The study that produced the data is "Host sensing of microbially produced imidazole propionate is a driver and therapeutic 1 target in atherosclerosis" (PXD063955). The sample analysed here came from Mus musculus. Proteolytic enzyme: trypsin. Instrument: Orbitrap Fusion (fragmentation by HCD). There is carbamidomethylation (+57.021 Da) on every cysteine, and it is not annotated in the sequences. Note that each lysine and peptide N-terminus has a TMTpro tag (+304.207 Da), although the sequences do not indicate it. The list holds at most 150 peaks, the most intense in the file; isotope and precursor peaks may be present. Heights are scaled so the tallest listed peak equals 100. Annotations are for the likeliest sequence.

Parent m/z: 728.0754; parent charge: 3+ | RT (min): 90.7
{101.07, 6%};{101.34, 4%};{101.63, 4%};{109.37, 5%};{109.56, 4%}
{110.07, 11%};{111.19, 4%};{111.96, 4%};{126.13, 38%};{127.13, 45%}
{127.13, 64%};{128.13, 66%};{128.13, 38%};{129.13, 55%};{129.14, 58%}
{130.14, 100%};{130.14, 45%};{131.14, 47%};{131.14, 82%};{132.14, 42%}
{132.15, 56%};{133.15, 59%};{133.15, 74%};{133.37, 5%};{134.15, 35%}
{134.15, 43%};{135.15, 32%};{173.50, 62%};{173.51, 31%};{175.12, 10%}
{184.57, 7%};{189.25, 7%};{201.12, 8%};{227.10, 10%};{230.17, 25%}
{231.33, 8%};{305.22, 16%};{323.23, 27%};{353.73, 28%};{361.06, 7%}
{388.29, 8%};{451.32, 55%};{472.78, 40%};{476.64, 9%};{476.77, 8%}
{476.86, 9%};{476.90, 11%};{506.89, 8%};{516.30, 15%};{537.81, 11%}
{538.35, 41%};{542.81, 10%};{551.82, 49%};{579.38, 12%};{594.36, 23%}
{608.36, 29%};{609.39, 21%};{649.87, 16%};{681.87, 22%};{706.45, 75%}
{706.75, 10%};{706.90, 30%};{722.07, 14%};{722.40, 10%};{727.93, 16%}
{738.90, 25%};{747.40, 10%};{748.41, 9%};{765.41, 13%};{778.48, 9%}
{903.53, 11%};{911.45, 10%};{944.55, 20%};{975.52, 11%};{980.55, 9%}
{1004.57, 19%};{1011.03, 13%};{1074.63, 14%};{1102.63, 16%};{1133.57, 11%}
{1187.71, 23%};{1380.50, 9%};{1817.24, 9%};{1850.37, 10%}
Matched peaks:
451.32,y1
538.35,y2
609.39,y3
706.45,y4
353.73,y4^2+
944.55,b6
472.78,b6^2+
516.30,b7^2+
1102.63,b8
551.82,b8^2+
608.36,b9^2+
681.87,b10^2+
738.90,b11^2+
903.53,y6-CH4SO
542.81,b8-H2O^2+
1074.63,a8
706.75,p-CH4SO^3+
722.07,p-H2O^3+
201.12,int. IS
305.22,whole tag
126.13,tag reporter
127.13,tag reporter
127.13,tag reporter
128.13,tag reporter
128.13,tag reporter
129.13,tag reporter
129.14,tag reporter
130.14,tag reporter
130.14,tag reporter
131.14,tag reporter
131.14,tag reporter
132.14,tag reporter
132.15,tag reporter
133.15,tag reporter
133.15,tag reporter
134.15,tag reporter
134.15,tag reporter
135.15,tag reporter
722.40,p-H2O^3+ isotope
ID: RPISADSAIM[+15.9949]NPASK
Assignment confidence: 99%
Elemental formula: C81[13C]14H162N22[15N]4O29S
Theoretical neutral mass: 2181.2073 Da
Mass error: -1.3 ppm
Cleavages seen: 9 of 14
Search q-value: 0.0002
Order not fixed by the main ion series: R1-D6